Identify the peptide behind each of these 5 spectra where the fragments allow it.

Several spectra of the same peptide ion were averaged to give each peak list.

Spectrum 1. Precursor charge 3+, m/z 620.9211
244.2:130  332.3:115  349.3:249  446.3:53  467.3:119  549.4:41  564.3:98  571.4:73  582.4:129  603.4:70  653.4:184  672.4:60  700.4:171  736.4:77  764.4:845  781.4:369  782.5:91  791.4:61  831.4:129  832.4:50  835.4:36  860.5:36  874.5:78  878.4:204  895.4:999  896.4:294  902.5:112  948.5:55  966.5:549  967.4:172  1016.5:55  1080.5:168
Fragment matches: 895.4 -> y7+ or b7+, 764.4 -> b6+, 966.5 -> y8+ or b8+, 781.4 -> y6+, 878.4 -> y7-NH3+ or b7-NH3+, 1080.5 -> b9+, 244.2 -> a2+, 467.3 -> y3+, 564.3 -> y4-NH3+, 782.5 -> y6+ iso1, 736.4 -> a6+, 549.4 -> y9++
Proposed sequence: DRSM[+15.9949]EEMANEANEYR [strong, 85%]

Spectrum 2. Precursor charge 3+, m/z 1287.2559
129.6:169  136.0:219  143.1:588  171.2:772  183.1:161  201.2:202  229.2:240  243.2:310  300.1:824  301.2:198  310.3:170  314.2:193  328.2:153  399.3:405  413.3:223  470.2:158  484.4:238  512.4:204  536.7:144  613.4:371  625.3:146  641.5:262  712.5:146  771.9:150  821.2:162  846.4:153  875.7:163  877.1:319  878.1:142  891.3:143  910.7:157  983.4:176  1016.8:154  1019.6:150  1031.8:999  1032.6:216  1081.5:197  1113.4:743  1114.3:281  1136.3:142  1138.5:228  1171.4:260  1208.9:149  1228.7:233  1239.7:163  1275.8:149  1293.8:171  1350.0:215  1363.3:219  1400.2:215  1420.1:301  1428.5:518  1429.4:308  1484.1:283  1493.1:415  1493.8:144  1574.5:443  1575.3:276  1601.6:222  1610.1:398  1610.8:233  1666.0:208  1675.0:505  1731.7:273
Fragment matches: 1031.8 -> y16++, 300.1 -> b3+, 171.2 -> b2+, 1113.4 -> y17++, 143.1 -> a2+, 1428.5 -> y23++, 1675.0 -> y27++, 1574.5 -> y25++, 1493.1 -> y24++, 399.3 -> b4+, 1610.1 -> y26++, 613.4 -> a6+, 1731.7 -> y28++, 641.5 -> b6+, 1171.4 -> y18++, 484.4 -> a5+, 1228.7 -> y19++, 136.0 -> immonium Y, 1350.0 -> y21++, 1400.2 -> y22++, 1666.0 -> y27-H2O++, 512.4 -> b5+, 310.3 -> y2+, 875.7 -> b8+, 910.7 -> y7+, 1275.8 -> b12+, 712.5 -> b7+
Proposed sequence: AVEVLEAYEGTLEDDYPPEN[+0.9840]ERYEHNEMLLYK [moderate, 65%]; alternatively AVEVLEAYEGTLEDDYPPENERYEHN[+0.9840]EMLLYK [very weak, 30%]
The peaks do not settle the modification site.

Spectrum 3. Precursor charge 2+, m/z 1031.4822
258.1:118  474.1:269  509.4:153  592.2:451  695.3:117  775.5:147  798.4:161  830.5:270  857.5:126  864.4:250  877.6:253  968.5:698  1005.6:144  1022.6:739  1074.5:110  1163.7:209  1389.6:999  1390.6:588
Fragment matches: 1389.6 -> y14+, 1022.6 -> precursor-H2O++, 968.5 -> b10-H2O+, 1390.6 -> y14+ iso1, 592.2 -> y6+, 830.5 -> y17++, 474.1 -> b5+, 877.6 -> y9+, 1163.7 -> y12+, 1005.6 -> y10+, 258.1 -> y2-H2O+, 695.3 -> y14++
Proposed sequence: EASDAAKPESAQIGDGTGTEK [strong, 90%]

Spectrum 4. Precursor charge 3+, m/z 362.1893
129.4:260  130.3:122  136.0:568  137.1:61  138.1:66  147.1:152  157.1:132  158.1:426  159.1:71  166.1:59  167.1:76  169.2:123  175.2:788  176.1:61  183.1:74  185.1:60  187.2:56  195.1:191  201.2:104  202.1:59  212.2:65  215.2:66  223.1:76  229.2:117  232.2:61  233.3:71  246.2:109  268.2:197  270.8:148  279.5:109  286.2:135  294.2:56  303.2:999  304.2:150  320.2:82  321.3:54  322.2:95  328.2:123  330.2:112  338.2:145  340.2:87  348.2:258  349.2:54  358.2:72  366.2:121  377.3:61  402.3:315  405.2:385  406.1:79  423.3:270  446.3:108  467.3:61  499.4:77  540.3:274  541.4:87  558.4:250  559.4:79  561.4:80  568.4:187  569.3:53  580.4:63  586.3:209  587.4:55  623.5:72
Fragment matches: 303.2 -> y3+, 175.2 -> y1+, 136.0 -> immonium Y, 158.1 -> y1-NH3+, 405.2 -> b4-H2O+, 402.3 -> y4+, 423.3 -> b4+, 348.2 -> b3-H2O+, 586.3 -> b5+, 338.2 -> a3+, 286.2 -> y3-NH3+ or y8+++, 366.2 -> b3+, 229.2 -> b2+, 246.2 -> y2+, 201.2 -> a2+, 406.1 -> b4-H2O+ iso1, 499.4 -> y5+, 587.4 -> b5+ iso1
Proposed sequence: EVHGYPVGAR [very strong, 99%]

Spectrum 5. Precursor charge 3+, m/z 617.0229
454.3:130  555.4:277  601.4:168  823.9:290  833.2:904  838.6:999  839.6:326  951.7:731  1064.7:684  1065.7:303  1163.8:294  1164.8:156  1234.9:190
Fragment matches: 838.6 -> y7+, 833.2 -> y15++, 951.7 -> y8+, 1064.7 -> y9+, 839.6 -> y7+ iso1, 1065.7 -> y9+ iso1, 1163.8 -> y10+, 555.4 -> y4+, 1234.9 -> y11+, 1164.8 -> y10+ iso1
Proposed sequence: AIEETAAVILGILHDRK [strong, 90%]

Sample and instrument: organism=Zea mays. How were the ions fragmented? By HCD. Fragment tolerance: 0.5 m/z.